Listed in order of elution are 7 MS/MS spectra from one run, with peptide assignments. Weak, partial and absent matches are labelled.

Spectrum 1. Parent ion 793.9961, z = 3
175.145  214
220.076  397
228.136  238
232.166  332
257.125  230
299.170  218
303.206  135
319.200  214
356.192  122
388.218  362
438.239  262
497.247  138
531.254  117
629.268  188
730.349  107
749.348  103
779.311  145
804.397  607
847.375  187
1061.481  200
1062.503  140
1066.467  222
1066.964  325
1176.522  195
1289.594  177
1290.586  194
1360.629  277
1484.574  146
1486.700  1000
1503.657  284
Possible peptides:
  C(+57.02)SPGSSYHPC(+57.02)ANPC(+57.02)PATC(+57.02)LSR as its M+1 isotope | low
Observed mass: 2378.966 Da (M+1 peak)
Peak annotations: 220.08 = a2; 531.25 = y9²⁺; 629.27 = internal PGSSYH; 804.40 = y7; 1061.48 = y9; 1066.47 = y19²⁺; 1066.96 = y19²⁺ M+1; 1503.66 = y13

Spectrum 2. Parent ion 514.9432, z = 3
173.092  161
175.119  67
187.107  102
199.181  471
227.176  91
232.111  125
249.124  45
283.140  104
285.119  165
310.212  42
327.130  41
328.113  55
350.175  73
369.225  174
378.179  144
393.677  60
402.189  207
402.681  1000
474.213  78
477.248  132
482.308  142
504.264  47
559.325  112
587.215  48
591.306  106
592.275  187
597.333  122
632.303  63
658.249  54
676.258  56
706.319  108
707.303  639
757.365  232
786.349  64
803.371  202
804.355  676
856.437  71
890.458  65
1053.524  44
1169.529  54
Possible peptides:
  KTFLYGELSNKN(+0.98)K | very low
  KTFLYGELSN(+0.98)KNK | very low
These differ only in where the modification sits.
Observed mass: 1541.808 Da
Peak annotations, taking the likeliest candidate: 187.11 = y3-NH3²⁺; 591.31 = y5; 890.46 = y8; 1053.52 = y9

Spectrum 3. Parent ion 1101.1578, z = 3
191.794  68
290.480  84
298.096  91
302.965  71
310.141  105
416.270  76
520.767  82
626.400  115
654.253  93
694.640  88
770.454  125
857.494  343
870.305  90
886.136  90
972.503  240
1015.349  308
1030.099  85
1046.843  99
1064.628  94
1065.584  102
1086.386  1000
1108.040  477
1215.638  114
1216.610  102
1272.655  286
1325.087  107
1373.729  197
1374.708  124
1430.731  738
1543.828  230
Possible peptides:
  HC(+57.02)HC(+57.02)EAGYAPPDC(+57.02)TTIGTGGSVDSGSPILQR as its M+1 isotope | high
Mods: carbamidomethylation on C2, carbamidomethylation on C4 and carbamidomethylation on C13
Observed mass: 3300.452 Da (M+1 peak)
Peak annotations: 298.10 = b2; 310.14 = internal PPD; 416.27 = y3; 626.40 = y5; 770.45 = y7; 857.49 = y8; 870.31 = b15-H2O²⁺; 972.50 = y9; 1015.35 = b8; 1086.39 = b9; 1108.04 = y22²⁺; 1215.64 = y12; 1272.66 = y13; 1373.73 = y14; 1430.73 = y15; 1543.83 = y16

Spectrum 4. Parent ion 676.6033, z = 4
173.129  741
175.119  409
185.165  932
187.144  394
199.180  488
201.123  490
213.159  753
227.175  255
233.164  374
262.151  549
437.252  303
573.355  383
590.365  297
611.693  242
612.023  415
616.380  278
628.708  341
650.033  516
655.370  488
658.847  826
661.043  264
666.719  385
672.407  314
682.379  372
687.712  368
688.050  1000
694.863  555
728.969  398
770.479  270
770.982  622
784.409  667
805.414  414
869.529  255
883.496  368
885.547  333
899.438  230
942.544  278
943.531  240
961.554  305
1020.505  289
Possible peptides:
  LVLLSEQAHGISSQGN(+0.98)GQVEVMLHR | low
  LVLLSEQAHGISSQGNGQVEVMLHR as its M+1 isotope | very low
Deamidation and a 13C precursor both add about 1 Da.
Observed mass: 2702.384 Da
Peak annotations, taking the likeliest candidate: 175.12 = y1; 185.17 = a2; 213.16 = b2; 655.37 = y5; 784.41 = y6

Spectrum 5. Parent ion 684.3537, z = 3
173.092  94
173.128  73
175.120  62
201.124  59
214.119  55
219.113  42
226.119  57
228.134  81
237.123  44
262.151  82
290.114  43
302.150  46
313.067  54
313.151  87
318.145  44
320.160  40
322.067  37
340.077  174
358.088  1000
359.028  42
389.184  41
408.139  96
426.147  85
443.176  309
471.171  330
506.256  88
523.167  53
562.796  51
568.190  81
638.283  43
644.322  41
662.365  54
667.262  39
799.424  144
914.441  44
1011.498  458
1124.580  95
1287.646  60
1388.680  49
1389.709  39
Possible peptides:
  ATASIFATYLPDHSTLWR as its M+1 isotope | high
Mods: none
Observed mass: 2050.039 Da (M+1 peak)
Peak annotations: 173.09 = b2; 175.12 = y1; 226.12 = b3-H2O; 302.15 = internal FAT-H2O; 313.15 = b4-H2O; 320.16 = internal FAT; 506.26 = y8²⁺; 562.80 = y9²⁺; 644.32 = y10²⁺; 662.37 = y5; 799.42 = y6; 914.44 = y7; 1011.50 = y8; 1124.58 = y9; 1287.65 = y10; 1388.68 = b13

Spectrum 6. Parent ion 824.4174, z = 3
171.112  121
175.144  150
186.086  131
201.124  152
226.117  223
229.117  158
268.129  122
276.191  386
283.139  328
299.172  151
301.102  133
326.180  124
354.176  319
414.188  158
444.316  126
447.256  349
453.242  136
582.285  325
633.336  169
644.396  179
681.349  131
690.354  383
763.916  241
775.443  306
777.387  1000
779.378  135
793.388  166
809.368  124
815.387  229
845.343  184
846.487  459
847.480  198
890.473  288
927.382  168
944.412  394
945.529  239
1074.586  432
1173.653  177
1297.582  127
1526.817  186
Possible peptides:
  NALDDGC(+57.02)VVPGAGAVEVAMAEALIK as its M+1 isotope | high
Mods: carbamidomethylation on C7
Observed mass: 2470.230 Da (M+1 peak)
Peak annotations: 186.09 = b2; 226.12 = internal PGA; 283.14 = internal PGAG; 299.17 = b3; 354.18 = internal PGAGA; 444.32 = y4; 453.24 = internal PGAGAV; 644.40 = y6; 763.92 = y16²⁺; 775.44 = y7; 845.34 = b8; 927.38 = b9-NH3; 944.41 = b9; 945.53 = y9; 1074.59 = y10; 1173.65 = y11; 1297.58 = b14; 1526.82 = y16

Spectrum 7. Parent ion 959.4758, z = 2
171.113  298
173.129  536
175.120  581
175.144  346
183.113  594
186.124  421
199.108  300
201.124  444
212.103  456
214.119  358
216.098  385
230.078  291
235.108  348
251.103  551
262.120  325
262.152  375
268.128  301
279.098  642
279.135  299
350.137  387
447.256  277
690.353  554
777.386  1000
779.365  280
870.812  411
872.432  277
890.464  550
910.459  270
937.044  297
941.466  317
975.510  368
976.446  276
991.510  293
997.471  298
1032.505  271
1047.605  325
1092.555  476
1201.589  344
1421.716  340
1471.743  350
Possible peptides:
  DYAFNTLTQLEM(+15.99)DLVK as its M+1 isotope | low
  DYAFN(+0.98)TLTQLEM(+15.99)DLVK | very low
Deamidation and a 13C precursor both add about 1 Da.
Observed mass: 1916.937 Da (M+1 peak)
Peak annotations, taking the likeliest candidate: 251.10 = a2; 279.10 = b2; 350.14 = b3; 991.51 = y8; 1092.56 = y9

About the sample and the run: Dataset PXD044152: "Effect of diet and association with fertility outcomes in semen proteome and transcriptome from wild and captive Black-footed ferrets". The sample was prepared from Mustela nigripes. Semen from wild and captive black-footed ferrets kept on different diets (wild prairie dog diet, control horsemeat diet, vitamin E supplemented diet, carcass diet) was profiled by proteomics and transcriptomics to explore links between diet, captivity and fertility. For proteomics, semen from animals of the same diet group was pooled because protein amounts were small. Protein cleavage by trypsin.